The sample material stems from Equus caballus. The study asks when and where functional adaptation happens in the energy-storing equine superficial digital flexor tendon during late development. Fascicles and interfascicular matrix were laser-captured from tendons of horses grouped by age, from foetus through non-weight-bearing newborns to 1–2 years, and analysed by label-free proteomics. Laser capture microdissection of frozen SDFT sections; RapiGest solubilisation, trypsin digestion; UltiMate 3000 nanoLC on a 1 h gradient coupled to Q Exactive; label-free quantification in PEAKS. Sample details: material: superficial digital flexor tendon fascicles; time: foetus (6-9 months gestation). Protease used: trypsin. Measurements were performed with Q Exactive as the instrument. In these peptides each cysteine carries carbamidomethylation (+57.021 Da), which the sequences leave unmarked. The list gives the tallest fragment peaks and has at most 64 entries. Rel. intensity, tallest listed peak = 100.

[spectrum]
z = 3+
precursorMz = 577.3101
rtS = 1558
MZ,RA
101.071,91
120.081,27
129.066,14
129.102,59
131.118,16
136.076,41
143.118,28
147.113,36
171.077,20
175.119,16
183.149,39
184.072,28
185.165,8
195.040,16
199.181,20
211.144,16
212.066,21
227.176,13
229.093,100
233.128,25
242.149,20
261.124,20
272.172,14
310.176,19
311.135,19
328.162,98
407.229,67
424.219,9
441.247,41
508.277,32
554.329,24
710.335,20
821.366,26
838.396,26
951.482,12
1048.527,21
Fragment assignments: {"147.11": "y1 +K", "310.18": "y2 +Y", "407.23": "y3 +P", "508.28": "y4 +T", "710.34": "y6 +SD", "838.40": "y7 +Q", "951.48": "y8 +L", "1048.53": "y9 +P", "229.09": "b2 +NN", "328.16": "b3 +V", "441.25": "b4 +I", "554.33": "b5 +L", "129.10": "y1-H2O", "821.37": "y7-NH3", "212.07": "b2-NH3", "311.14": "b3-NH3", "424.22": "b4-NH3", "183.15": "int. PL-CO", "199.18": "int. IL-CO", "211.14": "int. PL", "227.18": "int. IL", "233.13": "int. PY-CO", "242.15": "int. LQ", "261.12": "int. PY", "101.07": "Q immonium", "136.08": "Y immonium"}
Peptide call: NNVILQPLQSDTPYK [secure, 99%]
Molecular formula: C77H124N20O25
Error: +2.2 ppm
Intensity explained: 83%
Bond coverage: 12 of 14
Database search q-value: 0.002
Taxon: Equus caballus
Measured neutral mass: 1728.908 Da
Residues the ladder does not order: S10-D11